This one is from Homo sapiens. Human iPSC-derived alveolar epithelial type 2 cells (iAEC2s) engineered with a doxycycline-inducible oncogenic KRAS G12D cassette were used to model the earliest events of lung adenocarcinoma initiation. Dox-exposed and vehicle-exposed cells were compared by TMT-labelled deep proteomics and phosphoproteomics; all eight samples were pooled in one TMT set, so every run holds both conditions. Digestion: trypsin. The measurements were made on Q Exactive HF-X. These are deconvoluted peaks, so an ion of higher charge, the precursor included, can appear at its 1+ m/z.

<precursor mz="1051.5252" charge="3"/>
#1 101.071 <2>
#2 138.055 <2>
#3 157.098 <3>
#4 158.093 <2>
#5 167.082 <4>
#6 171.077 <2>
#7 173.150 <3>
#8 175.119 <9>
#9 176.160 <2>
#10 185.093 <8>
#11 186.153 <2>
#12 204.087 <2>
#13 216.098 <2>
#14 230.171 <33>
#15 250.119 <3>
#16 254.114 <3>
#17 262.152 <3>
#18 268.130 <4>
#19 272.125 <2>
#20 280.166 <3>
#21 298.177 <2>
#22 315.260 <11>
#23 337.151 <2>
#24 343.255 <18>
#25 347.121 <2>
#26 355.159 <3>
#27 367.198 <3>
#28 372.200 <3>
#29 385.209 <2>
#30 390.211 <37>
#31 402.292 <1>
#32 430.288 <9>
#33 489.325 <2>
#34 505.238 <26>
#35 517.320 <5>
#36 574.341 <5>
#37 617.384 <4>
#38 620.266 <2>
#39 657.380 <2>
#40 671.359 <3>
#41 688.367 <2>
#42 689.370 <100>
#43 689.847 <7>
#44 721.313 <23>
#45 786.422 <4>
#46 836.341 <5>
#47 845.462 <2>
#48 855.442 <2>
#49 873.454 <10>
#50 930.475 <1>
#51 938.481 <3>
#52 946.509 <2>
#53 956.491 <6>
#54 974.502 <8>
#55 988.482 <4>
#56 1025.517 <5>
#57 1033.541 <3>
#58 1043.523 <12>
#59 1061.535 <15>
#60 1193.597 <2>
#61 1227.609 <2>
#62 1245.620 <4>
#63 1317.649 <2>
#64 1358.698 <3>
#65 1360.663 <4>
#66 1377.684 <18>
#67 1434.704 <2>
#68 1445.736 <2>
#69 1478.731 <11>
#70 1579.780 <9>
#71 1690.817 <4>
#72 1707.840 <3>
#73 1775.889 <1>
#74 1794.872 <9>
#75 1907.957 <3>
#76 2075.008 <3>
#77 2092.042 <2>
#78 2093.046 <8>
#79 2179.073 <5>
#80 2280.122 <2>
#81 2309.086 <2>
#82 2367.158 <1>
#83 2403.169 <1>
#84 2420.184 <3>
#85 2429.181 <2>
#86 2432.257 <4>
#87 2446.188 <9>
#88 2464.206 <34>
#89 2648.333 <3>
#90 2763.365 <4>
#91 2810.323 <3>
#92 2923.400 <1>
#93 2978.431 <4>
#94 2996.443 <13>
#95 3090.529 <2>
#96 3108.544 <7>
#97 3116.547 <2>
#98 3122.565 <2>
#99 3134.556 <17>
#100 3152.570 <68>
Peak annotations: 175.12 y1 | 262.15 y2 | 390.21 y3 | 505.24 y4 | 620.27 y5 | 721.31 y6 | 836.34 y7 | 1193.60 y8 | 1377.68 y10 | 1478.73 y11 | 1579.78 y12 | 1707.84 y13 | 1794.87 y14 | 1907.96 y15 | 2092.04 y17 | 2179.07 y18 | 2280.12 y19 | 2367.16 y20 | 2464.21 y21 | 2810.32 y25 | 343.26 b1 | 430.29 b2 | 517.32 b3 | 574.34 b4 | 689.37 b5 | 786.42 b6 | 873.45 b7 | 974.50 b8 | 1061.54 b9 | 1245.62 b11 | 1358.70 b12 | 1445.74 b13 | 1775.89 b16 | 2432.26 b20 | 2648.33 b22 | 2763.37 b23 | 158.09 y1-NH3 | 372.20 y3-H2O | 1360.66 y10-NH3 | 1690.82 y13-NH3 | 2075.01 y17-NH3 | 2446.19 y21-H2O | 671.36 b5-H2O | 855.44 b7-H2O | 956.49 b8-H2O | 1043.52 b9-H2O | 1227.61 b11-H2O | 315.26 a1 | 402.29 a2 | 489.33 a3 | 845.46 a7 | 946.51 a8 | 1033.54 a9 | 3152.57 precursor | 157.10 int(PS-CO) | 167.08 int(PS-H2O) | 185.09 int(PS) | 216.10 int(SQ) | 254.11 int(SPS-H2O) | 272.13 int(SPS) | 280.17 int(PSL-H2O) | 298.18 int(PSL) | 347.12 int(SSGD) | 385.21 int(SPSL) | 657.38 int(PSK(+229.16)D) | 101.07 imm. Q | 230.17 tag ion
Rank 1: (+229.16)-LSSGDPSTSPSLSQTTPSK(+229.16)DTDDQSR (secure)
Mods: a TMT 6/10/11-plex tag on the N-terminus and a TMT 6/10/11-plex tag on K19; Formula: C123[13C]8H216N34[15N]2O53; Error: +0.5 ppm; Share of listed intensity explained: 83%; Cleavages seen: 23 of 25; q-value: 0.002; Protein match: Protein phosphatase EYA3 (EYA3, Q99504); Location: 254-279; Protein's organism: Homo sapiens; Residues whose order the peaks leave open: P10-S11, P17-S18